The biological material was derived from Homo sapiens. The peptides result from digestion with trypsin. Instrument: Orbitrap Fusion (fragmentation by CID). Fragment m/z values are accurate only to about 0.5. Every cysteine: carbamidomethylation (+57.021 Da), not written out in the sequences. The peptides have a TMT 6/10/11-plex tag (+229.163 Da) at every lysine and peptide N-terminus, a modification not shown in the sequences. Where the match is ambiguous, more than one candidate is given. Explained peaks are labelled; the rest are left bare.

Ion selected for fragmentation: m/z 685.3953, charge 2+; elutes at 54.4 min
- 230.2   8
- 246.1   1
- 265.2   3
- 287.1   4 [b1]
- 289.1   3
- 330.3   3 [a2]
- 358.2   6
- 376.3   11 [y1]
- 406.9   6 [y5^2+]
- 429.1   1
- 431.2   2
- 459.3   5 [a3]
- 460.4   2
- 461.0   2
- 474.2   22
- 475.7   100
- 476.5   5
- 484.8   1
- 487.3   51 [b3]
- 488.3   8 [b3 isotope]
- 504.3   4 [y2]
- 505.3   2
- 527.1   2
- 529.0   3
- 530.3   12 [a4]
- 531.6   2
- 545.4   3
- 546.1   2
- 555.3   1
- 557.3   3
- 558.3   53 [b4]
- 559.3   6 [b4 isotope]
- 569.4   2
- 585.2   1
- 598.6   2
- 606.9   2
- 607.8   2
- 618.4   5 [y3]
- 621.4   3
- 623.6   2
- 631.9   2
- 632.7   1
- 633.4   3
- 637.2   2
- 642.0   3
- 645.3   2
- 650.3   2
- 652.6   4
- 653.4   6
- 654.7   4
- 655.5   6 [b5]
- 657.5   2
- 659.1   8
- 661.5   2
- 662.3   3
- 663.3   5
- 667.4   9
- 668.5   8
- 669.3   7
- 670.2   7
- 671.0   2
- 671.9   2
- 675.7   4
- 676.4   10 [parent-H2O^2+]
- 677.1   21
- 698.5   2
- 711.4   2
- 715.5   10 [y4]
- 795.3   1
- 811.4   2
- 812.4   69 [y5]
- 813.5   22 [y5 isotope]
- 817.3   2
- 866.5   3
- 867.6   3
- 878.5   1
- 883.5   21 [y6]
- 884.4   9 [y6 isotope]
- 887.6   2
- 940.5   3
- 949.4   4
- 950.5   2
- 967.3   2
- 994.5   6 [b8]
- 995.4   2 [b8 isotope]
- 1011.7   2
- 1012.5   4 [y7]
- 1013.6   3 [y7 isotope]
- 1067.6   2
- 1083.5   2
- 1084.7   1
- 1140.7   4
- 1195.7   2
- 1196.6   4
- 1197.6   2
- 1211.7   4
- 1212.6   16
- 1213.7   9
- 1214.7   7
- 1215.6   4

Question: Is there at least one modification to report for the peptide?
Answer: Negative.

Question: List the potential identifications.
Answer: GAEAPPNQK
Posterior probability: 99%